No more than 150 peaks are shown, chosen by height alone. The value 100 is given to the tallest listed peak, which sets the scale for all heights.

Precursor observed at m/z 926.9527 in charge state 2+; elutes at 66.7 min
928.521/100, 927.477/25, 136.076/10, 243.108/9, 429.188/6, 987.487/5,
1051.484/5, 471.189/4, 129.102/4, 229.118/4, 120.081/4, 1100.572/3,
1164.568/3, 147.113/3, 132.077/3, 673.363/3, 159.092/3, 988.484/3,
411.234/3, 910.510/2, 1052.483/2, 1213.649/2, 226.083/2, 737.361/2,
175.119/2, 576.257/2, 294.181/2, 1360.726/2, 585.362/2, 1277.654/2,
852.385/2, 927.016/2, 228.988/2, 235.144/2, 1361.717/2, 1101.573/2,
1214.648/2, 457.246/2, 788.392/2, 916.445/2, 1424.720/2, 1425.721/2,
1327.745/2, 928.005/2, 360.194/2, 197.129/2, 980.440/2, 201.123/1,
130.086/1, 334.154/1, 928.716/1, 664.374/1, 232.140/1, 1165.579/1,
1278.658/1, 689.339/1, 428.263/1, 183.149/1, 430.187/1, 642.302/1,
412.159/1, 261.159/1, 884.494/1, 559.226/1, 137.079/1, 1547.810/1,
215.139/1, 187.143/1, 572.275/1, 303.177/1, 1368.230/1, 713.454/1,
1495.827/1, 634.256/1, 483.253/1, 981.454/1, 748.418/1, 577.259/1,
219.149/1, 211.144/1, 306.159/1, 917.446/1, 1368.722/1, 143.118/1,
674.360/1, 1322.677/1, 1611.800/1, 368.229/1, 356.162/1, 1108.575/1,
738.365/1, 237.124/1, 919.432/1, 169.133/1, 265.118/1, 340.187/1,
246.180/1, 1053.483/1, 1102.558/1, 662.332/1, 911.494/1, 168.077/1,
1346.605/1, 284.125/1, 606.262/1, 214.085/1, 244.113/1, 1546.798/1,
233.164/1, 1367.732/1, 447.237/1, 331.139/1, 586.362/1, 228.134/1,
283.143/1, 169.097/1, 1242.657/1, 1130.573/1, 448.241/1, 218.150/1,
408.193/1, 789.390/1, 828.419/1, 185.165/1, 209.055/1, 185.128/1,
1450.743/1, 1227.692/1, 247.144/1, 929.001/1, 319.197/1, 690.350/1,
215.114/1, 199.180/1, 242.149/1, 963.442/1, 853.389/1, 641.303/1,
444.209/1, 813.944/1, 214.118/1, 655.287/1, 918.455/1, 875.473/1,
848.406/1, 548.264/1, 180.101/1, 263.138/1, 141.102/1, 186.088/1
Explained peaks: 175.119 y1 +R, 232.140 y2 +G, 303.177 y3 +A, 737.361 y7, 852.385 y8 +D, 980.440 y9 +Q, 1051.484 y10 +A, 1164.568 y11 +I, 1277.654 y12 +L, 1424.720 y13 +F, 243.108 b2 +NQ, 429.188 b3 +W, 576.257 b4 +F, 689.339 b5 +L, 673.363 y7-CH4SO, 788.392 y8-CH4SO, 916.445 y9-CH4SO, 987.487 y10-CH4SO, 1100.572 y11-CH4SO, 1213.649 y12-CH4SO, 1360.726 y13-CH4SO, 1546.798 y14-CH4SO, 226.083 b2-NH3, 412.159 b3-NH3, 559.226 b4-NH3, 215.114 a2, 548.264 a4, 242.149 internal LAG, 447.237 internal WFL, 120.081 imm. F, 159.092 imm. W, 244.113 b2 13C, 430.187 b3 13C, 577.259 b4 13C, 674.360 y7-CH4SO 13C, 738.365 y7 13C, 789.390 y8-CH4SO 13C, 853.389 y8 13C, 917.446 y9-CH4SO 13C, 918.455 y9-CH4SO 13C2, 988.484 y10-CH4SO 13C, 1052.483 y10 13C, 1053.483 y10 13C2, 1101.573 y11-CH4SO 13C, 1165.579 y11 13C, 1214.648 y12-CH4SO 13C, 1278.658 y12 13C, 1425.721 y13 13C, 1547.810 y14-CH4SO 13C
Proposed peptide: NQWFLIAQDSM(ox)SLAGR (99%)
Molecular formula: C81H125N23O25S
Calculated monoisotopic mass: 1851.8938 Da
Explained intensity: 28%
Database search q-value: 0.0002
Precursor neutral mass: 1851.891 Da
Residues whose order the peaks leave open: N1-Q2, S10-L13

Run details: Recorded for this sample: organism: Metallosphaera javensis; material: whole cells; treatment: none (host monoculture). Proteolytic enzyme: trypsin. Acquisition details: instrument Orbitrap Exploris 480, fragmentation HCD.